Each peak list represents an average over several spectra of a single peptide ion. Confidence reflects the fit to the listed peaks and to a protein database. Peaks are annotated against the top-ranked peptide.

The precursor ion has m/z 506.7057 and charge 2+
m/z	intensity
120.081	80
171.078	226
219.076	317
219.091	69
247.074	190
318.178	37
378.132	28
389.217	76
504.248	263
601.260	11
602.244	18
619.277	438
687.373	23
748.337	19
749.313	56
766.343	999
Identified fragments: 120.08 = imm(F), 219.08 = a(2), 247.07 = b(2), 318.18 = y(3), 378.13 = FDD internal, 389.22 = y(4), 504.25 = y(5), 601.26 = y(6)-H2O, 602.24 = y(6)-NH3, 619.28 = y(6), 748.34 = y(7)-H2O, 749.31 = y(7)-NH3, 766.34 = y(7)
ID: DMFDDANGK (0.99)
Formula: C41H61N11O17S; Matched intensity: 89%; Stretches of unproven order: D1-M2, N7-K9

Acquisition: Derived from Zea mays. Fragmentation was done with CID.